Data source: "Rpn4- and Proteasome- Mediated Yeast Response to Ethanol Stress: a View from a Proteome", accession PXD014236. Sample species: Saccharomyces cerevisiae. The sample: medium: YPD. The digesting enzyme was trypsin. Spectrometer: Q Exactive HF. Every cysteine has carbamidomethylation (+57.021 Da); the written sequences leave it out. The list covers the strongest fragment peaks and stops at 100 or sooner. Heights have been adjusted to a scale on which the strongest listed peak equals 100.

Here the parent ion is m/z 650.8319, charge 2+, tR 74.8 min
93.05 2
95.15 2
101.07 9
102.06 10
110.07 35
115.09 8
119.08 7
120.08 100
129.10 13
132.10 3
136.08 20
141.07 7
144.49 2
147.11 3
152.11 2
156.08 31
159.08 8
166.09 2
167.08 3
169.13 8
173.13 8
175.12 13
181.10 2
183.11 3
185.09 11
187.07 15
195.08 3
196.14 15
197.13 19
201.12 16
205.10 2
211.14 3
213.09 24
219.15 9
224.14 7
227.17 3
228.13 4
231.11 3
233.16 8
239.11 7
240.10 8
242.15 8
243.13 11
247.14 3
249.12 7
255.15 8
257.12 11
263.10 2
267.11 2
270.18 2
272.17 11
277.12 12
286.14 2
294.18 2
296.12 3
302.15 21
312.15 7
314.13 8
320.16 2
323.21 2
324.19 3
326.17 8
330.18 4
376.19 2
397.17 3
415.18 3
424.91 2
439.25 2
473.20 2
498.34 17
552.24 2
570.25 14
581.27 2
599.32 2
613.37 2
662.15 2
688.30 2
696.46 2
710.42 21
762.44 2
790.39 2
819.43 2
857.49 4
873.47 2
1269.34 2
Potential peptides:
  GEEQFPDLIPR (90%)
Calculated monoisotopic mass: 1299.6459 Da
Precursor mass error: +2.6 ppm
Intensity explained: 33%
Bonds covered: 7 of 10
Stretches of unproven order: G1-E2, E3-Q4
Annotation:
| m/z | ion |
|---|---|
| 101.07 | imm. Q |
| 102.06 | imm. E |
| 120.08 | imm. F |
| 159.08 | a2+ |
| 175.12 | y1+ |
| 187.07 | b2+ |
| 255.15 | y2-NH3+ |
| 272.17 | y2+ |
| 326.17 | int. PDL |
| 439.25 | int. PDLI |
| 498.34 | y4+ |
| 613.37 | y5+ |
| 688.30 | b6+ |
| 710.42 | y6+ |
| 857.49 | y7+ |